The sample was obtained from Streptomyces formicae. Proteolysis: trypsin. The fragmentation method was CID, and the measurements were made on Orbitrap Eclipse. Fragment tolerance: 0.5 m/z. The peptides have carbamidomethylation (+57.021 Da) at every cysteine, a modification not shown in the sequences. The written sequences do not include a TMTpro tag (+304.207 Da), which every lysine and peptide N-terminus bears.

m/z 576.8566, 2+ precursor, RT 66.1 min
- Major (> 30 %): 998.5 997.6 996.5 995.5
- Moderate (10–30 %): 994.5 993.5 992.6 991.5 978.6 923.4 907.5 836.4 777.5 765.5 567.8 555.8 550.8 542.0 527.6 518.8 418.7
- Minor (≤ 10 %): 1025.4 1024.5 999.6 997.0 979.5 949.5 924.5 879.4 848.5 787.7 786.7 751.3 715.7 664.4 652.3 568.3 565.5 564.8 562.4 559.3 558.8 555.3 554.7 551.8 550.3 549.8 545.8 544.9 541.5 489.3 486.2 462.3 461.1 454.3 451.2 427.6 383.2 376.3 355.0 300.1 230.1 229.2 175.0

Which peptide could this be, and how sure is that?
ALYLAAAR
Certainty: 0.99

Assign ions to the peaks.
ion	m/z
precursor-H2O²⁺	567.8
b7	978.6
y7	777.5
b5	836.4
b6	907.5
b4	765.5
b3	652.3
b1	376.3
y6	664.4
b2	489.3
b7 isotope	979.5
y1	175.0
y2-NH3	229.2
y3-NH3	300.1

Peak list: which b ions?
b1, b2, b3, b4, b5, b6 and b7.

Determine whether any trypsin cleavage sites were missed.
Zero.

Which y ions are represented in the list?
y1, y6 and y7.